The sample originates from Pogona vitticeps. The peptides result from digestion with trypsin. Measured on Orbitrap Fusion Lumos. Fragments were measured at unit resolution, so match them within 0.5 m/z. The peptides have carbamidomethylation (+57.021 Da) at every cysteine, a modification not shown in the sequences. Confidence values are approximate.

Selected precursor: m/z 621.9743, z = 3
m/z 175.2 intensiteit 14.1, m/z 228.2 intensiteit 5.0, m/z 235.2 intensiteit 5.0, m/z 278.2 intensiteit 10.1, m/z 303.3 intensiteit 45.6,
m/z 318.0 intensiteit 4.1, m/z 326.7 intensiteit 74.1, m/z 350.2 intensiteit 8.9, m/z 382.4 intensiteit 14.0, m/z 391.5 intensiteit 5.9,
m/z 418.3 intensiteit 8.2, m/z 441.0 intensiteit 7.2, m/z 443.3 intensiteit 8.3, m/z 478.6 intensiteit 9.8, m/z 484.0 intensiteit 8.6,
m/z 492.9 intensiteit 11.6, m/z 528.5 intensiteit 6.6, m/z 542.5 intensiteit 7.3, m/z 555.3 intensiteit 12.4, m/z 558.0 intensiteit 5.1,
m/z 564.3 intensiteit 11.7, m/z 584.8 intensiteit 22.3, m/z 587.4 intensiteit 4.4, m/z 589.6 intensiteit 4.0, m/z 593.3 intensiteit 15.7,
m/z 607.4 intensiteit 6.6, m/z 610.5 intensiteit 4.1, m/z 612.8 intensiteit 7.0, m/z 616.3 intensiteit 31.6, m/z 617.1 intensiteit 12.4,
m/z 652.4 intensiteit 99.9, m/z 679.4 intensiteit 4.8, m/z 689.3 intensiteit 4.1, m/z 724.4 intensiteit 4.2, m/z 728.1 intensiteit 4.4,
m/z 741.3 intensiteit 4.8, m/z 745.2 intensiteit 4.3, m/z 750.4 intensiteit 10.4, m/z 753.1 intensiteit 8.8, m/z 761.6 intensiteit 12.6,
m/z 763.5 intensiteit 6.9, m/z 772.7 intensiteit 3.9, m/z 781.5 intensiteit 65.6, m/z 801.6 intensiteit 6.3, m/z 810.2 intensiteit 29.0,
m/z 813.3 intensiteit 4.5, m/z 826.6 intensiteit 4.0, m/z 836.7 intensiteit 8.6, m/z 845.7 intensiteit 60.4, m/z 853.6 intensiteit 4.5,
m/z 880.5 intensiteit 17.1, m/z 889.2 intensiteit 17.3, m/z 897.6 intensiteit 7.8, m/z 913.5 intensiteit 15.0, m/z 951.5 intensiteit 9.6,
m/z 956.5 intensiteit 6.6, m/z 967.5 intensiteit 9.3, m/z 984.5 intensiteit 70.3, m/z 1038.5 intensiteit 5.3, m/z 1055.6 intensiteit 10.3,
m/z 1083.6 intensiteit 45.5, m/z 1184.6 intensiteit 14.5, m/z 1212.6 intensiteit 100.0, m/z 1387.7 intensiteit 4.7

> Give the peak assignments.
175.2: y1 | 303.3: y2 | 418.3: y3 | 555.3: y4 | 278.2: y4^2 | 652.4: y5 | 326.7: y5^2 | 391.5: y6^2 | 880.5: y7 | 441.0: y7^2 | 951.5: y8 | 753.1: y12^2 | 810.2: y13^2 | 889.2: y15^2 | 679.4: b6 | 750.4: b7 | 913.5: b8 | 984.5: b9 | 492.9: b9^2 | 1083.6: b10 | 542.5: b10^2 | 1212.6: b11 | 763.5: y6-18 | 228.2: b3-18 | 967.5: b9-17 | 484.0: b9-18^2 | 1055.6: a10 | 564.3: y14^3 or b15^3 | 593.3: y10^2 or y15^3 | 781.5: b14^2 or y6 | 836.7: b15-18^2 or y14-18^2 | 845.7: y14^2 or b15^2 | 616.3: precursor-18^3

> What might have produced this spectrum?
SSANYRAYAVEPHDKR
How sure: firm, 99%

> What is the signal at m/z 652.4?
m/z 652.4 is due to y5, that is, the last 5 residues (PHDKR), charge 1+.